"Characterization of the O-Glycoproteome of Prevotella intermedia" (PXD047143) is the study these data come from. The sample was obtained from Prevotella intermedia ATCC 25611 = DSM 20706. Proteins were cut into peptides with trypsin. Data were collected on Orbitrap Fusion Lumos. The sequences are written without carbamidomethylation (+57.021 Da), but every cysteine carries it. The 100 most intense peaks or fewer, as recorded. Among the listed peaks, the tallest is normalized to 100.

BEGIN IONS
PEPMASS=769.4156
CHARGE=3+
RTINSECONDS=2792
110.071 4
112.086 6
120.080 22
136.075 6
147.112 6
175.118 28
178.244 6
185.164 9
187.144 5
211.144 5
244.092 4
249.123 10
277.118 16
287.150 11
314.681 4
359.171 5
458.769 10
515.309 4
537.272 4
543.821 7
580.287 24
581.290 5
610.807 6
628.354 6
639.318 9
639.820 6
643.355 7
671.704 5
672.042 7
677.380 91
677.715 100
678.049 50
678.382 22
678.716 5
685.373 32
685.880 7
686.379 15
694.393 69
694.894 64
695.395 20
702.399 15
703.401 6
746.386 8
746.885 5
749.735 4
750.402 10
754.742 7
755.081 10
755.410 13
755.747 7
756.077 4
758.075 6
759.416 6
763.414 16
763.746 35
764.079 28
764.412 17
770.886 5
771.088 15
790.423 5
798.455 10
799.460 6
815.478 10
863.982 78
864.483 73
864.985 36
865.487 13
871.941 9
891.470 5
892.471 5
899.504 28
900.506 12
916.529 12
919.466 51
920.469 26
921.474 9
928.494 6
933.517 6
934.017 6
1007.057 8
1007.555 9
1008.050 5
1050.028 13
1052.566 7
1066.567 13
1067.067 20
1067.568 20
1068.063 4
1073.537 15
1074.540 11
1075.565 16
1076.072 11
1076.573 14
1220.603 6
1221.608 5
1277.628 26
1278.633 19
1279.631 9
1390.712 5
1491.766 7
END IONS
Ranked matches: {"FEFRPLEPGFGITIGNSLRR": "99%"}
Molecular formula: C106H164N30O28; Calculated mass: 2305.2331 Da; Backbone bonds with an ion: 11 of 19; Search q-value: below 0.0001; From protein: DNA-directed RNA polymerase subunit alpha (rpoA, A0A2G8I966); Precursor neutral mass: 2305.225 Da
Assigned peaks: 112.086 = imm(R-NH3), 120.080 = imm(F), 175.118 = y1, 211.144 = internal PL, 249.123 = a2, 277.118 = b2, 314.681 = y5-NH3^2+, 359.171 = internal PGFG, 458.769 = y8^2+, 515.309 = y9^2+, 537.272 = b9^2+, 543.821 = y10^2+, 580.287 = b4, 581.290 = b4 13C, 610.807 = b10^2+, 628.354 = y5-NH3, 639.318 = b11^2+, 639.820 = b11^2+ 13C, 677.380 = y18^3+, 677.715 = y18^3+ 13C, 678.049 = y18^3+ 13C2, 678.382 = y18^3+ 13C3, 685.373 = y6-NH3, 686.379 = y6-NH3 13C, 694.393 = y13^2+, 694.894 = y13^2+ 13C, 695.395 = y13^2+ 13C2, 702.399 = y6, 703.401 = y6 13C, 746.386 = b13^2+, 746.885 = b13^2+ 13C, 750.402 = y14-NH3^2+, 763.414 = precursor-H2O^3+, 763.746 = precursor-NH3^3+, 764.079 = precursor-NH3^3+ 13C, 764.412 = precursor-NH3^3+ 13C2, 790.423 = b6, 798.455 = y7-NH3, 799.460 = y7-NH3 13C, 815.478 = y7, 863.982 = y16^2+, 864.483 = y16^2+ 13C, 864.985 = y16^2+ 13C2, 865.487 = y16^2+ 13C3, 891.470 = a7, 892.471 = a7 13C, 899.504 = y8-NH3, 900.506 = y8-NH3 13C, 916.529 = y8, 919.466 = b7, 920.469 = b7 13C, 921.474 = b7 13C2, 933.517 = y17-NH3^2+, 934.017 = y17-NH3^2+ 13C, 1007.057 = y18-NH3^2+, 1007.555 = y18-NH3^2+ 13C, 1008.050 = y18-NH3^2+ 13C2, 1066.567 = b19^2+, 1067.067 = b19^2+ 13C, 1067.568 = b19^2+ 13C2, 1068.063 = b19^2+ 13C3, 1073.537 = b9, 1074.540 = b9 13C, 1220.603 = b10, 1221.608 = b10 13C, 1277.628 = b11, 1278.633 = b11 13C, 1279.631 = b11 13C2, 1390.712 = b12, 1491.766 = b13